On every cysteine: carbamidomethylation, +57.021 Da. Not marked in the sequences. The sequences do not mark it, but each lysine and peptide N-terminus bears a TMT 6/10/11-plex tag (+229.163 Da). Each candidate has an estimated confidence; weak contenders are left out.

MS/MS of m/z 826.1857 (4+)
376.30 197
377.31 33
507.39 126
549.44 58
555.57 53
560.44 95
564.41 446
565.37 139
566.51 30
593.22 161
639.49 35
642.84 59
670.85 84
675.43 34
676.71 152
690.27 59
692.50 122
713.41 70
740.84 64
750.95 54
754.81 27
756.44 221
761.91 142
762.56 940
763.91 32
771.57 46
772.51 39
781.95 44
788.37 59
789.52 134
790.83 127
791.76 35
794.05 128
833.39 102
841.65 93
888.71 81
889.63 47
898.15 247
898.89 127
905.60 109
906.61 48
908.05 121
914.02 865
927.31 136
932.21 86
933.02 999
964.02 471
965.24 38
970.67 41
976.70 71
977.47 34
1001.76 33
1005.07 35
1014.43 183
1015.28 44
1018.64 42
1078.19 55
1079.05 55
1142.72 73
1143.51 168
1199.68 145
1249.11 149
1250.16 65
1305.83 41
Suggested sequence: SDSKAGDGTTTTTLMTQELVNQGMK, 0.99
Modified residues: only the fixed ones
Elemental formula: C129[13C]12H240N33[15N]3O49S2
Monoisotopic mass: 3300.7150 Da
Precursor mass error: -0.4 ppm
Matched intensity: 29%
Protein's organism: Pelagomonas calceolata
Neutral mass: 3300.714 Da
Residues whose order the peaks leave open: S1-D7, G8-T9, M15-T16
Labelled peaks: 376.30 (y1), 377.31 (y1 isotope), 507.39 (y2), 560.44 (b7²⁺), 564.41 (y3), 565.37 (y3 isotope), 639.49 (b9²⁺), 675.43 (y4-NH3), 692.50 (y4), 781.95 (b12-H2O²⁺), 789.52 (y5-NH3), 790.83 (b12²⁺), 841.65 (b13²⁺), 898.15 (b14²⁺), 905.60 (y6), 906.61 (y6 isotope), 1014.43 (b16²⁺), 1018.64 (y7), 1078.19 (b17²⁺), 1142.72 (b18²⁺), 1249.11 (b20²⁺), 1305.83 (b21²⁺)

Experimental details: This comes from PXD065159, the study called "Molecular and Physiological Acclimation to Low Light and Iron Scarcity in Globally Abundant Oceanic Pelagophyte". The sample was taken from Pelagomonas calceolata. The digesting enzyme was trypsin. MS2 spectra: CID, acquired on LTQ Orbitrap Velos. Fragment tolerance: 0.5 m/z.